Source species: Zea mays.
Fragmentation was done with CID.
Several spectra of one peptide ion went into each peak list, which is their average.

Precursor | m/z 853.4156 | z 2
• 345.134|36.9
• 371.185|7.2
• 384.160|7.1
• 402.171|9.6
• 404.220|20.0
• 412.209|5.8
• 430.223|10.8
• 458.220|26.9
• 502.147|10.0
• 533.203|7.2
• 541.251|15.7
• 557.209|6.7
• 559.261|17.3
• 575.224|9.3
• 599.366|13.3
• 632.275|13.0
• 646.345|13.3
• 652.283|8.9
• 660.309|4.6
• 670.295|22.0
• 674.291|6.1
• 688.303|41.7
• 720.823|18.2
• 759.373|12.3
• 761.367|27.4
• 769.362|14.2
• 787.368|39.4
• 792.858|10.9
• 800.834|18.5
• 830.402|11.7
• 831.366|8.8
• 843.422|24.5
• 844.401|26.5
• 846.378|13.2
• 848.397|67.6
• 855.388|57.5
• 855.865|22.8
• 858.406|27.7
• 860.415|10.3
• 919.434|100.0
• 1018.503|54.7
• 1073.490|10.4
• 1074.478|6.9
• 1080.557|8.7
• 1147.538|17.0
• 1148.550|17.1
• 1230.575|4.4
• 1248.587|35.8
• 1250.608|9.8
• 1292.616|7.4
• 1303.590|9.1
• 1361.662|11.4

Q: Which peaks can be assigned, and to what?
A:
- b(3), 345.134
- internal QEI, 371.185
- y(3), 404.220
- a(4), 430.223
- b(4), 458.220
- b(5)-H2O, 541.251
- b(5), 559.261
- y(5), 646.345
- a(6), 660.309
- b(6)-H2O, 670.295
- b(6), 688.303
- a(7), 759.373
- y(6), 761.367
- b(7)-H2O, 769.362
- b(7), 787.368
- a(8), 830.402
- y(7)-NH3, 831.366
- p-H2O(2+), 844.401
- y(7), 848.397
- b(8), 858.406
- y(8), 919.434
- y(9), 1018.503
- y(10), 1147.538
- y(10) iso1, 1148.550
- y(11)-H2O, 1230.575
- y(11), 1248.587
- y(12), 1361.662

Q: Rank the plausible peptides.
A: SQEITEVASDEITQR - near certain